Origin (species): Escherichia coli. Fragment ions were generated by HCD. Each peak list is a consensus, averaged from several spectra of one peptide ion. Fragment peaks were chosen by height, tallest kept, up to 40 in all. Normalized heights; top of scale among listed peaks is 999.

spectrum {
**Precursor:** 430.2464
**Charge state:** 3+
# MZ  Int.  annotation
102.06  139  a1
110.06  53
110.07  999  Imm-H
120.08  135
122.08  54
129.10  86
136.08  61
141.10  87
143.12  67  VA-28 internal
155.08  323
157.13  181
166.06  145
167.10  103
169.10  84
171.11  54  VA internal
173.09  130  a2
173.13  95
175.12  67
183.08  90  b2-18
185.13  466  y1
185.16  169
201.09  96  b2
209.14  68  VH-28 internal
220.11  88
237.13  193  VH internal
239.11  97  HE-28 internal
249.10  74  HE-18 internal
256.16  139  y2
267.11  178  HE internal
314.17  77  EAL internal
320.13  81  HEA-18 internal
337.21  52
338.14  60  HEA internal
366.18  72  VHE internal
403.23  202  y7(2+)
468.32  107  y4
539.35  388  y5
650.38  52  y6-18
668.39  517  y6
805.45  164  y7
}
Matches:
1) EAALVHEALVAR(+10.01) (almost certain, 99%)
Mods: a heavy SILAC label on R12; Calculated monoisotopic mass: 1287.7175 Da; Matched intensity: 72%; Cleavages seen: 7 of 11; Taxon: Escherichia coli